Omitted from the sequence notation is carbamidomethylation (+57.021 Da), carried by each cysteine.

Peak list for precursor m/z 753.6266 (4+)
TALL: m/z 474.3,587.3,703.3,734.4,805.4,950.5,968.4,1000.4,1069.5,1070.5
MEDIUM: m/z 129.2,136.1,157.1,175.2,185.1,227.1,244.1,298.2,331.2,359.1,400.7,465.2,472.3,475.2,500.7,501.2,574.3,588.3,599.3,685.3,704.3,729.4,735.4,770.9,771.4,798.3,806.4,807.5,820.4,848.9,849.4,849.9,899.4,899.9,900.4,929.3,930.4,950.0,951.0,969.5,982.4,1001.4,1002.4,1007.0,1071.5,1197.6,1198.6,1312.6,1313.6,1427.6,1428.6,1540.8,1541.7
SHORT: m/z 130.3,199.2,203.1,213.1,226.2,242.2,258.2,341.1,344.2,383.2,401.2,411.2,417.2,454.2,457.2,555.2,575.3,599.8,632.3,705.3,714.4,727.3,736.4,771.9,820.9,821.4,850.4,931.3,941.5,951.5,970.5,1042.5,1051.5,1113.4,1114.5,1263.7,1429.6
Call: SDDKGAEPEAITTGVLDDKTYAFIGLER (prob. 0.99)
PTMs: none | Chemical formula: C131H207N33O48 | Calculated monoisotopic mass: 3010.4771 Da | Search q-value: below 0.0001 | Precursor neutral mass: 3010.477 Da | Residues whose order the peaks leave open: S1-D2, D3-A6, L26-E27
What each peak is:
m/z 136.1: immonium Y
m/z 157.1: y1-H2O
m/z 175.2: y1
m/z 203.1: b2
m/z 400.7: b8^2
m/z 417.2: y3
m/z 457.2: y4-NH3
m/z 465.2: b9^2
m/z 474.3: y4
m/z 475.2: y4 isotope
m/z 500.7: b10^2
m/z 574.3: b6
m/z 575.3: b6 isotope
m/z 587.3: y5
m/z 588.3: y5 isotope
m/z 685.3: b7-H2O
m/z 703.3: b7
m/z 704.3: b7 isotope
m/z 714.4: y12^2
m/z 727.3: b15-H2O^2
m/z 734.4: y6
m/z 735.4: y6 isotope
m/z 771.4: y13^2
m/z 805.4: y7
m/z 806.4: y7 isotope
m/z 820.4: y14^2
m/z 849.4: y15^2
m/z 899.9: y16^2
m/z 929.3: b9
m/z 930.4: b9 isotope
m/z 950.5: y17^2
m/z 968.4: y8
m/z 969.5: y8 isotope
m/z 982.4: b10-H2O
m/z 1000.4: b10
m/z 1001.4: b10 isotope
m/z 1042.5: y19^2
m/z 1069.5: y9
m/z 1070.5: y9 isotope
m/z 1113.4: b11
m/z 1197.6: y10
m/z 1312.6: y11
m/z 1313.6: y11 isotope
m/z 1427.6: y12
m/z 1428.6: y12 isotope
m/z 1540.8: y13
m/z 1541.7: y13 isotope

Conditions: The specimen is from Trichodesmium erythraeum IMS101. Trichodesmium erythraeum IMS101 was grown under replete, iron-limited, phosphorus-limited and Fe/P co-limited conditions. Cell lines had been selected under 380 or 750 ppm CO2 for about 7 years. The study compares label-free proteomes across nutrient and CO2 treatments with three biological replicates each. Sample conditions: strain: IMS101. Protease used: trypsin. MS instrument: Orbitrap Fusion. Fragment masses are of low resolution, good to about 0.5 m/z.